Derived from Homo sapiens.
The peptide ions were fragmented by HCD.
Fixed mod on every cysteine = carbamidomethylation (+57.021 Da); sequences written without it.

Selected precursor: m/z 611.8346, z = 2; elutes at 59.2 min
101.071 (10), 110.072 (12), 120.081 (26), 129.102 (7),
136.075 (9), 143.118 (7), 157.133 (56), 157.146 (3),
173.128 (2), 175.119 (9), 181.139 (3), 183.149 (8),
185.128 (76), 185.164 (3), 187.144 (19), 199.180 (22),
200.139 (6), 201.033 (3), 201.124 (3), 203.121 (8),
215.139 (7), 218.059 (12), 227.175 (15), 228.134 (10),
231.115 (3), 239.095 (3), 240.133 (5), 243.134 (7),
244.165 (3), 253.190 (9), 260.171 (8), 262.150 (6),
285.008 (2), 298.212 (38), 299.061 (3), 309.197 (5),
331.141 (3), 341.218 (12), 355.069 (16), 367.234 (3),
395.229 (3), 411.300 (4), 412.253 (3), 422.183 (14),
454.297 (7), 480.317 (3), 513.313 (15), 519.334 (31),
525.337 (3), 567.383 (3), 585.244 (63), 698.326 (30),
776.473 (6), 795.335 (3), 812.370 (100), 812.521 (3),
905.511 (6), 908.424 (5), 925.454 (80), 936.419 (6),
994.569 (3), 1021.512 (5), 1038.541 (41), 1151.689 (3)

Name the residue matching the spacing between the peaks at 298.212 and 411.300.
Delta = 113.088; match: leucine or isoleucine (L/I) (residue mass 113.084).

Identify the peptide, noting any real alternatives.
{"AIILNIYCSR": "99%"}

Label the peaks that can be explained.
175.119 y1 | 262.150 y2 | 422.183 y3 | 585.244 y4 | 698.326 y5 | 812.370 y6 | 925.454 y7 | 1038.541 y8 | 185.128 b2 | 298.212 b3 | 411.300 b4 | 525.337 b5 | 908.424 y7-NH3 | 1021.512 y8-NH3 | 157.133 a2 | 199.180 int II-CO | 200.139 int LN-CO | 227.175 int II | 228.134 int LN | 341.218 int ILN | 136.075 imm Y

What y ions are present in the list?
y1, y2, y3, y4, y5, y6, y7 and y8.

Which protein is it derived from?
Stalled ribosome sensor GCN1 (GCN1, Q92616), residues 2172 to 2181.